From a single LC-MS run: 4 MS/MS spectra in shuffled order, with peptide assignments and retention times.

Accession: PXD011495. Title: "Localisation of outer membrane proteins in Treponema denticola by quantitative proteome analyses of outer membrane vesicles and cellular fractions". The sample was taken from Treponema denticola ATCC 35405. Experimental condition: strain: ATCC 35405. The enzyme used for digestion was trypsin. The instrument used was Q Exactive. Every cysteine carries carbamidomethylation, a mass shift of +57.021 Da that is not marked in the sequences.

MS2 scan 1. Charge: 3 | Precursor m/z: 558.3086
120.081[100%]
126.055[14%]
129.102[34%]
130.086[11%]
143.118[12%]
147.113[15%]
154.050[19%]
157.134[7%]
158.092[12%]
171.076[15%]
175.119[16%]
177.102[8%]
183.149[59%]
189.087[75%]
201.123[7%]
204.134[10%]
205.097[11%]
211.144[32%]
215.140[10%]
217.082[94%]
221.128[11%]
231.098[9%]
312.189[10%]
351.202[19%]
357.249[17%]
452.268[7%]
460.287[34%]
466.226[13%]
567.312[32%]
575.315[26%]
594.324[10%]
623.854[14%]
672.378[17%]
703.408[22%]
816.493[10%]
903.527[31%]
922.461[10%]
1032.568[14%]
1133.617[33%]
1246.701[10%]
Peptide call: SELPLTESLKDTIAR - 0.99
Assigned peaks:
* 158.09 = y1-NH3
* 175.12 = y1
* 183.15 = internal LP-CO
* 189.09 = a2
* 201.12 = internal SL
* 211.14 = internal LP
* 215.14 = internal LT
* 217.08 = b2
* 231.10 = internal TE
* 312.19 = internal PLT
* 452.27 = y8++
* 460.29 = y4
* 567.31 = y10++
* 575.32 = y5
* 623.85 = y11++
* 672.38 = y12++
* 703.41 = y6
* 816.49 = y7
* 903.53 = y8
* 1032.57 = y9
* 1133.62 = y10
* 1246.70 = y11
RT (min): 67.6

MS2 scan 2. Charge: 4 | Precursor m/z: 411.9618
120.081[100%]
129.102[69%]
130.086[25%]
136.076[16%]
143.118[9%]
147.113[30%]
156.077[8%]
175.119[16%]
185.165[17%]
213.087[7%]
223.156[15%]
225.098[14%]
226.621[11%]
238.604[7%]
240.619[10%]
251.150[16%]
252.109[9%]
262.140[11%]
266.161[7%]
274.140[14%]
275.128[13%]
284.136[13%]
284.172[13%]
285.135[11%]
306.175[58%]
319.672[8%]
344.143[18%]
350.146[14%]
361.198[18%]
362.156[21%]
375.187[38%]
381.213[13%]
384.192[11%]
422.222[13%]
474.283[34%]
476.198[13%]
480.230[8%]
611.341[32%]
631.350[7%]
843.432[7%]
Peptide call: SHHNVGGLPDHISFK - 0.99
Assigned peaks:
* 120.08 = imm F
* 129.10 = y1-H2O
* 130.09 = y1-NH3
* 147.11 = y1
* 225.10 = b2
* 238.60 = b4++
* 344.14 = b3-H2O
* 350.15 = internal PDH
* 362.16 = b3
* 381.21 = y3
* 422.22 = y7++
* 476.20 = b4
* 631.35 = y5
* 843.43 = y7
RT (min): 43.9

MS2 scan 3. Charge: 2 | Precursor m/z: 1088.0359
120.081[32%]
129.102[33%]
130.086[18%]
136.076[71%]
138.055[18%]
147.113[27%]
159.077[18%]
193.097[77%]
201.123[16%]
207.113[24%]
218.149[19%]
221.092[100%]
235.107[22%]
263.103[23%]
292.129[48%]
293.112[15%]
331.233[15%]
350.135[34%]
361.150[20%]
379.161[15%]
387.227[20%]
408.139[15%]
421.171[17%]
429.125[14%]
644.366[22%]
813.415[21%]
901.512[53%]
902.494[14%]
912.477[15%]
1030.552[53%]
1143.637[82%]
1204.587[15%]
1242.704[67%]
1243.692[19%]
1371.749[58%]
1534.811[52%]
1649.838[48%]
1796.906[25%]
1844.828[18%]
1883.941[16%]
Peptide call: GYASFDYEVIETRPTDLAK - 0.99
Assigned peaks:
* 120.08 = imm F
* 129.10 = y1-H2O
* 130.09 = y1-NH3
* 136.08 = imm Y
* 147.11 = y1
* 159.08 = internal AS
* 193.10 = a2
* 201.12 = y2-NH3
* 207.11 = internal YA-CO
* 218.15 = y2
* 221.09 = b2
* 235.11 = internal YA
* 263.10 = internal FD
* 292.13 = b3
* 293.11 = internal YE
* 331.23 = y3
* 350.14 = internal SFD
* 361.15 = b4-H2O
* 379.16 = b4
* 408.14 = internal DYE
* 421.17 = internal ASFD
* 644.37 = y6
* 901.51 = y8
* 1030.55 = y9
* 1143.64 = y10
* 1242.70 = y11
* 1371.75 = y12
* 1534.81 = y13
* 1649.84 = y14
* 1796.91 = y15
* 1844.83 = b16
* 1883.94 = y16
RT (min): 70.2

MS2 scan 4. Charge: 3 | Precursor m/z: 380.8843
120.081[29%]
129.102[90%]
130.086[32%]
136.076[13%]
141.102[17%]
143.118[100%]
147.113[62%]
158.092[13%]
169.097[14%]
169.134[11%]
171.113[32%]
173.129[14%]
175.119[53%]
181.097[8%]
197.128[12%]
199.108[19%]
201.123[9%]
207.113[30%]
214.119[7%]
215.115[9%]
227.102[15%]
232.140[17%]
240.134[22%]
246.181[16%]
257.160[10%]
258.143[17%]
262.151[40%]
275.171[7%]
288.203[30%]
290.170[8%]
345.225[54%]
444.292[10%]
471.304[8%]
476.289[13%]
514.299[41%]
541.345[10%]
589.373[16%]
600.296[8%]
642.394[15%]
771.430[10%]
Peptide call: NEKIDPVIGR - 0.99
Assigned peaks:
* 158.09 = y1-NH3
* 175.12 = y1
* 215.12 = y2-NH3
* 232.14 = y2
* 345.23 = y3
* 444.29 = y4
* 541.35 = y5
* 600.30 = b5
RT (min): 35.7